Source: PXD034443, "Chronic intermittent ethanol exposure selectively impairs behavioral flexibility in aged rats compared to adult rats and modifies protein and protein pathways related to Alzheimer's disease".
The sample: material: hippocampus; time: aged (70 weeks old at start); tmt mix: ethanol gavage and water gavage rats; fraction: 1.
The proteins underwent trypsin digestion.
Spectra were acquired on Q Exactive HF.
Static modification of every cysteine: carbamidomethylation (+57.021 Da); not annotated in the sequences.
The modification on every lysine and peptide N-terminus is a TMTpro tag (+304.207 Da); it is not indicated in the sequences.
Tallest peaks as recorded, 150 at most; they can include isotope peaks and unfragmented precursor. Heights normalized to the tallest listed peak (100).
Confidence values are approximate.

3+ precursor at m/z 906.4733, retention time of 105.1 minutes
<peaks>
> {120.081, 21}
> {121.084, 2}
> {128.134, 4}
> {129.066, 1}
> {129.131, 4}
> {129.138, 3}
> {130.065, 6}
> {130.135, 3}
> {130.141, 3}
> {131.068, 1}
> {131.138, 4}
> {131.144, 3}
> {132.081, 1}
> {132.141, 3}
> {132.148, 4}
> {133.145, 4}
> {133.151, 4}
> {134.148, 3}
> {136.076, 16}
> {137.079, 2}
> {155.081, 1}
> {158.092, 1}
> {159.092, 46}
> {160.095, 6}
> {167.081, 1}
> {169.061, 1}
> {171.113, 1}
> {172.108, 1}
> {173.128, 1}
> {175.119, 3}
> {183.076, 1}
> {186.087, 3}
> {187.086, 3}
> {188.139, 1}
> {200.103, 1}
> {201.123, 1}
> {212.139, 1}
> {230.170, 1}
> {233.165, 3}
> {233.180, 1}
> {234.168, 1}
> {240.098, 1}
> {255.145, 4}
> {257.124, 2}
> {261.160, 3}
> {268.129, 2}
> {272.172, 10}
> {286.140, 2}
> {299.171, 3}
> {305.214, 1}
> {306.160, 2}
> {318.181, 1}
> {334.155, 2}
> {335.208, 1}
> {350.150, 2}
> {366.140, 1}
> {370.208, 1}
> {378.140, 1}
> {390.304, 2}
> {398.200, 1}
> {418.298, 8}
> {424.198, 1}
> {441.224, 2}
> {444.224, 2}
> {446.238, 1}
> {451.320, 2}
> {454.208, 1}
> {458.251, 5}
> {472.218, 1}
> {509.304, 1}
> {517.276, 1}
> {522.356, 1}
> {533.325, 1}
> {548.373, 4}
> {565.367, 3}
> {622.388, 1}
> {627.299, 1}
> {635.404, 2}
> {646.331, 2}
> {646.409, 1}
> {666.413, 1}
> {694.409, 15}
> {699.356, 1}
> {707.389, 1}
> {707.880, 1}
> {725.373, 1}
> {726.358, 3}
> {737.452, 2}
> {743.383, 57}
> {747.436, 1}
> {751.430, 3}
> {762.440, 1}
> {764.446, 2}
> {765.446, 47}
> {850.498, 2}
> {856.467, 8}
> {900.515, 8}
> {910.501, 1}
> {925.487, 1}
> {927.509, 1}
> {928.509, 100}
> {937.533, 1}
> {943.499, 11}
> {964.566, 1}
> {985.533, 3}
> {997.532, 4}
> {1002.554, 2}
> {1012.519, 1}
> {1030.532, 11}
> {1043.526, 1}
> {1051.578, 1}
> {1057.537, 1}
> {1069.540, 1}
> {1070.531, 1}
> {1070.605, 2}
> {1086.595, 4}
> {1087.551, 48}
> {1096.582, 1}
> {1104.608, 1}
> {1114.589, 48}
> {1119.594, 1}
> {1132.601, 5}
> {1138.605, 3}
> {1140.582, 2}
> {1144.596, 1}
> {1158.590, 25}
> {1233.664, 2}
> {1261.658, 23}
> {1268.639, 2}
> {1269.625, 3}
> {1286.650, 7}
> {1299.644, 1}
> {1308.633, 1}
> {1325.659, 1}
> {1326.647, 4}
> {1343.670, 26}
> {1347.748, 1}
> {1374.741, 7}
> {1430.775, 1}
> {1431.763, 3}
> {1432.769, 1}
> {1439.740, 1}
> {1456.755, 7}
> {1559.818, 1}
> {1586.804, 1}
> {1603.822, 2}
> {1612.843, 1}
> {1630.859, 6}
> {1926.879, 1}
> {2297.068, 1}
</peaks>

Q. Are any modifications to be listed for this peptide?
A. No modifications to list.

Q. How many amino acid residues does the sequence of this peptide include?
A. 21 residues.

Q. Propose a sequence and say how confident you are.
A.
1) IFEAYWFLGQAGSSIPSTWPR | 99%

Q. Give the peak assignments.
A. 175.12 y1, 272.17 y2, 458.25 y3, 646.33 y5, 743.38 y6, 856.47 y7, 943.50 y8, 1030.53 y9, 1087.55 y10, 1158.59 y11, 1286.65 y12, 1343.67 y13, 1456.76 y14, 1603.82 y15, 418.30 b1, 565.37 b2, 694.41 b3, 765.45 b4, 928.51 b5, 1114.59 b6, 1261.66 b7, 1374.74 b8, 1431.76 b9, 1559.82 b10, 1630.86 b11, 158.09 y1-NH3, 255.15 y2-NH3, 441.22 y3-NH3, 725.37 y6-H2O, 726.36 y6-NH3, 925.49 y8-H2O, 1069.54 y10-H2O, 1140.58 y11-H2O, 1268.64 y12-H2O, 1269.63 y12-NH3, 1325.66 y13-H2O, 1326.65 y13-NH3, 1439.74 y14-NH3, 1586.80 y15-NH3, 747.44 b4-H2O, 910.50 b5-H2O, 1096.58 b6-H2O, 1612.84 b11-H2O, 390.30 a1, 666.41 a3, 737.45 a4, 900.52 a5, 1086.60 a6, 1233.66 a7, 129.07 int(AG), 171.11 int(LG), 172.11 int(QA-CO), 173.13 int(SI-CO), 186.09 int(GQ), 200.10 int(QA), 201.12 int(SI), 233.17 int(FL-CO), 257.12 int(GQA), 261.16 int(FL), 268.13 int(PST-H2O), 286.14 int(PST), 299.17 int(LGQ), 306.16 int(WF-CO), 318.18 int(FLG), 334.16 int(WF), 350.15 int(YW), 370.21 int(LGQA), 446.24 int(FLGQ), 472.22 int(PSTW), 120.08 immonium F, 136.08 immonium Y, 159.09 immonium W, 305.21 intact tag, 128.13 reporter ion, 129.13 reporter ion, 129.14 reporter ion, 130.14 reporter ion, 130.14 reporter ion, 131.14 reporter ion, 131.14 reporter ion, 132.14 reporter ion, 132.15 reporter ion, 133.15 reporter ion, 133.15 reporter ion, 134.15 reporter ion, 121.08 immonium F 13C, 137.08 immonium Y 13C, 160.10 immonium W 13C, 234.17 int(FL-CO) 13C, 1432.77 b9 13C

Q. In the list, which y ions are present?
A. y1, y2, y3, y5, y6, y7, y8, y9, y10, y11, y12, y13, y14 and y15.

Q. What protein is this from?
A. 5'-3' exonuclease PLD3 (Pld3, Q5FVH2), residues 245 to 265.

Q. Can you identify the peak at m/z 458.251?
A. The ion at m/z 458.251 is y3, corresponding to the last 3 residues (WPR), charge 1+.